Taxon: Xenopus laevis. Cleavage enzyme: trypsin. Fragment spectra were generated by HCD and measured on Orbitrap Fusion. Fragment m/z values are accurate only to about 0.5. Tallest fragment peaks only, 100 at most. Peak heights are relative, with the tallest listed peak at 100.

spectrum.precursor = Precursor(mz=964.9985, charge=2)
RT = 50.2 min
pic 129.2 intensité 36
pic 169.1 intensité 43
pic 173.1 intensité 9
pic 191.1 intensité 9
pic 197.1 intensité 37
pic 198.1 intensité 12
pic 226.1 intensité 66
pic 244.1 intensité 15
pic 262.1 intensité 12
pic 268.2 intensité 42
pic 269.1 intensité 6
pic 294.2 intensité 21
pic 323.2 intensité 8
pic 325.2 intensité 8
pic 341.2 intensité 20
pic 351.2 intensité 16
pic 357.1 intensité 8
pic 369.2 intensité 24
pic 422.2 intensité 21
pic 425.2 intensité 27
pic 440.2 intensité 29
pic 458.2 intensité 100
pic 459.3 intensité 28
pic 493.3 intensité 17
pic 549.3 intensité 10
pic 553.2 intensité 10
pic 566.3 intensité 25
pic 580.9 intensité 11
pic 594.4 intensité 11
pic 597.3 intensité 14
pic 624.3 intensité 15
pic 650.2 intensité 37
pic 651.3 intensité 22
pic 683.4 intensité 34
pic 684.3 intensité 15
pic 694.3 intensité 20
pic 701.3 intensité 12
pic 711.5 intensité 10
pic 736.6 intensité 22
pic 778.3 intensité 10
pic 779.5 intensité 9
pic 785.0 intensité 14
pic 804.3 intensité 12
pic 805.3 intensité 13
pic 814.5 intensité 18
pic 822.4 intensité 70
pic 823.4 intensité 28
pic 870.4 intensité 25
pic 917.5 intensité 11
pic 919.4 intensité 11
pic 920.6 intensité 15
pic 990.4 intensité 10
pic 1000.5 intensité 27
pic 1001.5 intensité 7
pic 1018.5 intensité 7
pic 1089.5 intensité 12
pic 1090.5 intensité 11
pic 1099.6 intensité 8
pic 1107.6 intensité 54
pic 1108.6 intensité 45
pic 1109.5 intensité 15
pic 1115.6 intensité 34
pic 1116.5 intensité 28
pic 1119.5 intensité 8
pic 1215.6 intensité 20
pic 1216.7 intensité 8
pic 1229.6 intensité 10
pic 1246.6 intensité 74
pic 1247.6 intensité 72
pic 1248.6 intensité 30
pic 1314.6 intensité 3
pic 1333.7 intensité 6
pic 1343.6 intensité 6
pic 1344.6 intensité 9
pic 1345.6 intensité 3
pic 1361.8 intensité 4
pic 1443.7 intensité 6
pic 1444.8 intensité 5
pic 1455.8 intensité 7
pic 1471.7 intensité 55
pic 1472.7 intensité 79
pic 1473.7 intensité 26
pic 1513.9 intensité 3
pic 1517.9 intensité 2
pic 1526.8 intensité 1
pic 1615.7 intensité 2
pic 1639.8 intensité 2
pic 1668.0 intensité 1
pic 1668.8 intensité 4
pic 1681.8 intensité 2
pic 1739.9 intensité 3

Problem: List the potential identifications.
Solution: GAKPDQPQPPVMPQPVATA (0.99)

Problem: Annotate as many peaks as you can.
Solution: 191.1 [y2]; 262.1 [y3]; 458.2 [y5]; 683.4 [y7]; 814.5 [y8]; 1107.6 [y11]; 129.2 [b2]; 597.3 [b6]; 694.3 [b7]; 822.4 [b8]; 919.4 [b9]; 1115.6 [b11]; 1246.6 [b12]; 1343.6 [b13]; 1471.7 [b14]; 736.6 [b14^2]; 785.0 [b15^2]; 1668.0 [b16]; 920.6 [b18^2]; 173.1 [y2-H2O]; 244.1 [y3-H2O]; 440.2 [y5-H2O]; 1089.5 [y11-H2O]; 1314.6 [y13-H2O]; 804.3 [b8-H2O]; 805.3 [b8-NH3]; 1229.6 [b12-NH3]; 1639.8 [a16]; 459.3 [y5 isotope]; 684.3 [y7 isotope]; 823.4 [b8 isotope]; 1090.5 [y11-H2O isotope]; 1108.6 [y11 isotope]; 1116.5 [b11 isotope]; 1247.6 [b12 isotope]

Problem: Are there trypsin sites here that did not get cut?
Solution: There are none.

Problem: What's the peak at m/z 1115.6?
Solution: Assignment for m/z 1115.6: b11, i.e. the first 11 residues (GAKPDQPQPPV), charge 1+.

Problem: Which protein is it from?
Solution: Small ribosomal subunit protein uS3B (rps3-b, P47835), residues 228 to 246; the same sequence is also encoded elsewhere (other genes: 1).

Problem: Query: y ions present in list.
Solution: y2, y3, y5, y7, y8 and y11.